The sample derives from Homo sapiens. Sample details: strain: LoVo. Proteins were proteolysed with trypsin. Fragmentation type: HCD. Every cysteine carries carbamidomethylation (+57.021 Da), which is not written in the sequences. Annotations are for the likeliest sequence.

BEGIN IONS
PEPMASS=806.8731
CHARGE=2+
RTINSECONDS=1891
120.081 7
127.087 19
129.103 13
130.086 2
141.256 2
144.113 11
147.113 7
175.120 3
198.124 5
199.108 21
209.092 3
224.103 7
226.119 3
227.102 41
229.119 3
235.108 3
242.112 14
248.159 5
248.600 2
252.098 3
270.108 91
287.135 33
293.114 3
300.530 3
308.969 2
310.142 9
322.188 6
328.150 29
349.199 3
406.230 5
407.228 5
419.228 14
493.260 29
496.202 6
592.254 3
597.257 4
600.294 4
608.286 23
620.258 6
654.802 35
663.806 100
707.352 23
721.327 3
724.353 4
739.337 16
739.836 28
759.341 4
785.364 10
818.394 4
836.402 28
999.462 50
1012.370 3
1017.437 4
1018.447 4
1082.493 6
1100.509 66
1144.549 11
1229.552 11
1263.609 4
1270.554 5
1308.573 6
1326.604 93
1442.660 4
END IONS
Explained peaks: y1+ at 147.11; y2+ at 248.16; y4+ at 406.23; y5+ at 493.26; y6+ at 608.29; y7+ at 707.35; y8+ at 836.40; y9+ at 999.46; y10+ at 1100.51; y11+ at 1229.55; y12+ at 1326.60; y12++ at 663.81; y13++ at 721.33; b2+ at 287.14; y1-H2O+ at 129.10; y1-NH3+ at 130.09; y8-H2O+ at 818.39; y10-H2O+ at 1082.49; y12-H2O++ at 654.80; b2-NH3+ at 270.11; b4-NH3+ at 496.20; b5-NH3+ at 597.26; a1+ at 144.11; internal PE-CO at 199.11; internal PE-H2O at 209.09; internal PE at 227.10; internal EV at 229.12; internal YE at 293.11; internal PET-H2O at 310.14; internal PET at 328.15; internal PETYE at 620.26
Leading candidate: [+43.0058]-KDPETYEVDSGTTK (95%)
PTMs: carbamylation on the N-terminus
Formula: C67H105N17O29
Monoisotopic mass: 1611.7264 Da
Intensity explained: 78%
Backbone bonds with an ion: 12 of 13
Protein: DNA-directed RNA polymerase I subunit RPA43 (POLR1F, Q3B726)
Organism: Homo sapiens
Precursor neutral mass: 1611.732 Da